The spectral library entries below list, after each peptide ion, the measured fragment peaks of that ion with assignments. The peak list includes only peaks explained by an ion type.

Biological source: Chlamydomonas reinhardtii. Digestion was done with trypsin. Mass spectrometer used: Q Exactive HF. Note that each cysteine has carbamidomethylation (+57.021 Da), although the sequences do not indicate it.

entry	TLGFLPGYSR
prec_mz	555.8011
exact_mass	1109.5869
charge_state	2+
175.12 <1> y1
187.14 <12> a2
215.14 <3> b2
272.16 <3> b3
290.15 <1> y5++
391.23 <2> a4
401.22 <1> b4-H2O
419.23 <1> b4
482.23 <2> y4
562.26 <8> y5-NH3
579.29 <47> y5
675.35 <2> y6-NH3
692.37 <17> y6
839.44 <11> y7
896.46 <100> y8
Certainty: firm

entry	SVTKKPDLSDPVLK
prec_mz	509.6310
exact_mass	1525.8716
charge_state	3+
129.10 <13> y1-H2O
130.09 <2> y1-NH3
147.11 <5> y1
159.11 <21> a2
187.11 <4> b2
197.13 <2> PV internal
201.12 <1> VT internal
213.09 <1> PD internal
230.15 <5> TK internal
326.17 <2> PDL internal
358.25 <2> TKK internal
399.19 <1> SDPV internal
456.32 <31> y4
492.27 <1> y9++
536.29 <7> b10++
576.29 <11> b11-NH3++
584.81 <2> b11++
658.37 <7> y6
771.46 <13> y7
983.54 <100> y9
1111.63 <9> y10
1340.78 <6> y12
Certainty: firm

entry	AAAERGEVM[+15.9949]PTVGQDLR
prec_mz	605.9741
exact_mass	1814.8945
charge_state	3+
175.12 <4> y1
288.20 <16> y2
343.17 <2> b4
466.21 <3> b9++
571.28 <4> y5-NH3
588.31 <32> y5
657.33 <12> a7
685.33 <42> b7
687.38 <32> y6
756.40 <8> a8
784.39 <58> b8
788.42 <22> y7
885.48 <100> y8
931.43 <39> b9
1065.53 <4> b11-CH4SO
Certainty: firm